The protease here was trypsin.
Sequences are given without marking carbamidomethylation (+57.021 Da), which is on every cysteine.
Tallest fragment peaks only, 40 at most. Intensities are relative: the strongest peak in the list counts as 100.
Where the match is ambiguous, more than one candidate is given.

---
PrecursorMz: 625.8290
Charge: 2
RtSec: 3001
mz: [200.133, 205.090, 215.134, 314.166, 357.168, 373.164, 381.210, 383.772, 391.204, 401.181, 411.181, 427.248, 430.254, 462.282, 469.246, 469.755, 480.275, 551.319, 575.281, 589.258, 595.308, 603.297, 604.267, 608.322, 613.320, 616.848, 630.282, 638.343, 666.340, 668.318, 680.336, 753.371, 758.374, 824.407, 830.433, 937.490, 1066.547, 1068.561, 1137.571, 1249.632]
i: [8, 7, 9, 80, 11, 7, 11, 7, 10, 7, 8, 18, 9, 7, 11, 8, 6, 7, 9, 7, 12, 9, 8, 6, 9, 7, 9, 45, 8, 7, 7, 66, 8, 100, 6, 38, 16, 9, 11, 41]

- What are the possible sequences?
  LAELADSGLFSK (firm, 99%)

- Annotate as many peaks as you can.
  314.166 (b3), 381.210 (y3), 427.248 (b4), 469.246 (y9^2), 480.275 (b5-18), 551.319 (y5), 595.308 (b6-18), 613.320 (b6), 638.343 (y6), 753.371 (y7), 824.407 (y8), 937.490 (y9), 1066.547 (y10), 1137.571 (y11)

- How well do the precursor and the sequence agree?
  The computed m/z is 625.8350; the error is therefore -9.6 ppm.

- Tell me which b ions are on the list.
  b3, b4 and b6.